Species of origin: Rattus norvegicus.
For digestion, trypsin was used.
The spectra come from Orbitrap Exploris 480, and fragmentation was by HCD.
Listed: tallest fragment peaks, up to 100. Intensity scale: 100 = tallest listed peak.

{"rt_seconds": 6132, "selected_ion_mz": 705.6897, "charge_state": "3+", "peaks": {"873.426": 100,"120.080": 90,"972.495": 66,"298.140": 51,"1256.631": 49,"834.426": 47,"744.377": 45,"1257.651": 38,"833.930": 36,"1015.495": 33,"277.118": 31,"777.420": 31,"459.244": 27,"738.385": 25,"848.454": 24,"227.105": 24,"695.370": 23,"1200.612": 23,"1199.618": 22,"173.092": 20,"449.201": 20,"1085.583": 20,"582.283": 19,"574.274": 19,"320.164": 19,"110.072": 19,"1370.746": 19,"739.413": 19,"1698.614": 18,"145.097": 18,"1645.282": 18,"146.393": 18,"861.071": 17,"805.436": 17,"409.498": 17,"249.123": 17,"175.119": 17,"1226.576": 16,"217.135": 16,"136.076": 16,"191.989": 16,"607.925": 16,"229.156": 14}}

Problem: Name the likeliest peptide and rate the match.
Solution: TAFEPEALGNLVEGLDFHR
Est. probability: 99%
Lower-ranked matches: -

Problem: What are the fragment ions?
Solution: 110.072: immonium H | 120.080: immonium F | 145.097: a2 | 173.092: b2 | 175.119: y1 | 227.105: EP internal | 249.123: FE-CO internal | 277.118: FE internal | 298.140: PEA internal | 320.164: b3 | 449.201: b4 | 459.244: y3 | 574.274: y4 | 744.377: y6 | 833.930: y15++ | 834.426: y15++ 13C | 873.426: y7 | 972.495: y8 | 1085.583: y9 | 1199.618: y10 | 1200.612: y10 13C | 1256.631: y11

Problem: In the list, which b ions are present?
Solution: b2, b3 and b4.

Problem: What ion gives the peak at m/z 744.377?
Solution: You are looking at y6 at m/z 744.377, which corresponds to the last 6 residues (GLDFHR), charge 1+.

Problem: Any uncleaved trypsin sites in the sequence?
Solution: No site was missed.